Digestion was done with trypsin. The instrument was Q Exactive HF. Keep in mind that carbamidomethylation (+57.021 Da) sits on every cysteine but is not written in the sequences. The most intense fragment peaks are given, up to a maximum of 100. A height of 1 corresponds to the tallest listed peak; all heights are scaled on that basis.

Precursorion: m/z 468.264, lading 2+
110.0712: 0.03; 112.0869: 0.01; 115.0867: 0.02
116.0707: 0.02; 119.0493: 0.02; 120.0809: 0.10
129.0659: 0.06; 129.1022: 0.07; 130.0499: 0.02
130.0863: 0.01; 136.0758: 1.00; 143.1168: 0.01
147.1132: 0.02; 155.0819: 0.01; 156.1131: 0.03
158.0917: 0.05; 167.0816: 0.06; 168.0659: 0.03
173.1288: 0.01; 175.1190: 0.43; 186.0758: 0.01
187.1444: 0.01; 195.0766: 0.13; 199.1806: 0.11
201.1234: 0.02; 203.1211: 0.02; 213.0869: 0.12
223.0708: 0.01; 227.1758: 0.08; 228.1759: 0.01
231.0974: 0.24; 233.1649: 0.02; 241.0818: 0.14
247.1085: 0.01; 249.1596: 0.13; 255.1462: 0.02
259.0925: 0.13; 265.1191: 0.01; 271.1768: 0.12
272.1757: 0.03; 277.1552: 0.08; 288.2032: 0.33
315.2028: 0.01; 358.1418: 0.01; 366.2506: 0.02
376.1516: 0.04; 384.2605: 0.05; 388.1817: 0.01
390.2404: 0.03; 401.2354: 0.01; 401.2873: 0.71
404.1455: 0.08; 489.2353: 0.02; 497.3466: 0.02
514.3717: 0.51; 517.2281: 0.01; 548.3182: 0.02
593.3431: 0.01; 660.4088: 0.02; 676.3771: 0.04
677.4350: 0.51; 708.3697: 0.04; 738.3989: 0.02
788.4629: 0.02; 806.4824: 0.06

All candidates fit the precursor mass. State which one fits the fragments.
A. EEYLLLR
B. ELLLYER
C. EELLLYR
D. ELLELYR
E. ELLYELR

EEYLLLR, listed as A.

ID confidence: 99%
Annotated peaks: 112.0869 is Imm-R-NH3 | 136.0758 is Imm-Y | 158.0917 is y1-NH3 | 175.1190 is y1 | 199.1806 is internal LL-CO | 227.1758 is internal LL | 231.0974 is a2 | 241.0818 is b2-H2O | 249.1596 is internal YL-CO | 259.0925 is b2 | 271.1768 is y2-NH3 | 277.1552 is internal YL | 288.2032 is y2 | 384.2605 is y3-NH3 | 390.2404 is internal YLL | 401.2873 is y3 | 404.1455 is b3-H2O | 497.3466 is y4-NH3 | 514.3717 is y4 | 517.2281 is b4-H2O | 660.4088 is y5-NH3 | 677.4350 is y5 | 788.4629 is y6-H2O | 806.4824 is y6